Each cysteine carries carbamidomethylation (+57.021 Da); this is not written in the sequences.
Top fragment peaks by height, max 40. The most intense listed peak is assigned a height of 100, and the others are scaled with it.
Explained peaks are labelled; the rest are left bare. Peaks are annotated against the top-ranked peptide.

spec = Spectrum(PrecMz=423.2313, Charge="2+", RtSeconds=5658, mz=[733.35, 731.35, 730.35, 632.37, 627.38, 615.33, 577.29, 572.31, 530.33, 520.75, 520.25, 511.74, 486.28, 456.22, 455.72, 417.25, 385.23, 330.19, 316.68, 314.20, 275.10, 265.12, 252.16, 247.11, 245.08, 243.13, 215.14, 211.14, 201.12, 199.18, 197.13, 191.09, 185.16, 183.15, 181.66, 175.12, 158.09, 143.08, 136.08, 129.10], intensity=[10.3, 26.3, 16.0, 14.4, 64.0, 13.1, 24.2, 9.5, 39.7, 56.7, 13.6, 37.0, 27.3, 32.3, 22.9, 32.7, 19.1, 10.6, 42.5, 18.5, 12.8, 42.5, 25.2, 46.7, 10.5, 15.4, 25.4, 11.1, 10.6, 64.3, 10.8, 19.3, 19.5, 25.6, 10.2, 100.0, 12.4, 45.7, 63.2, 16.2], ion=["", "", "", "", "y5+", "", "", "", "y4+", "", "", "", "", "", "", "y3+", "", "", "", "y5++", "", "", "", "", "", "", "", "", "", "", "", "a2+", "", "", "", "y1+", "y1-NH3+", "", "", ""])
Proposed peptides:
#1 SMPLLER - fairly high
Modifications: none; Elemental formula: C36H64N10O11S; Monoisotopic mass: 844.4477 Da; Protein: Polyphosphate kinase (ppk, P9WHV9); Protein positions: 75-81; Organism: Mycobacterium tuberculosis; Observed mass: 844.448 Da

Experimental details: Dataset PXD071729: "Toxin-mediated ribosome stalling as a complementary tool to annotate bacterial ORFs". The sample analysed here came from Mycobacterium tuberculosis H37Rv. The sample was digested using trypsin. The instrument used was Orbitrap Eclipse.